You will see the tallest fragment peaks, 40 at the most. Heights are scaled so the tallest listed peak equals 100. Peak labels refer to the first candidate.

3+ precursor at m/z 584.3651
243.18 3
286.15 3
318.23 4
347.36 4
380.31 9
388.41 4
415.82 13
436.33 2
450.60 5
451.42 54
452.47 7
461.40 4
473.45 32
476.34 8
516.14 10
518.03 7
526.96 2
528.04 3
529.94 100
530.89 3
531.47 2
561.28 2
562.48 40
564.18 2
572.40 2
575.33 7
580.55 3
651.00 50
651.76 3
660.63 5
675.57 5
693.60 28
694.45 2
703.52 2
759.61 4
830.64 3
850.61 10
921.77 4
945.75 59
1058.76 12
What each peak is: 451.42 [y1 +K(+304.21)], 580.55 [y2 +E], 693.60 [y3 +L], 347.36 [y3++], 921.77 [y5 +DI], 461.40 [y5++], 531.47 [b2 +(+304.21)-LL], 660.63 [b3 +E], 759.61 [b4 +V], 380.31 [b4++], 830.64 [b5 +A], 415.82 [b5++], 945.75 [b6 +D], 473.45 [b6++], 1058.76 [b7 +I], 529.94 [b7++], 651.00 [b9++ +LE], 562.48 [y2-H2O], 675.57 [y3-H2O], 694.45 [y3 isotope]
Proposed peptide: (+304.21)-LLEVADILEK(+304.21)
Certainty: high, 99%
Next best: -
PTMs: a TMTpro tag on the N-terminus and a TMTpro tag on K10
Theoretical neutral mass: 1750.0737 Da
Precursor error: -0.1 ppm
Matched intensity: 83%
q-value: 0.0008
Observed mass: 1750.073 Da
Termini: one end was not made by the enzyme
Stretches of unproven order: L1-L2

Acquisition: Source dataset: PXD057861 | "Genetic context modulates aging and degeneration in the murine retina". Sample source (organism): Mus musculus. The protease here was trypsin. Tandem mass spectra were obtained on Orbitrap Eclipse by means of CID fragmentation. Fragment tolerance: 0.5 m/z.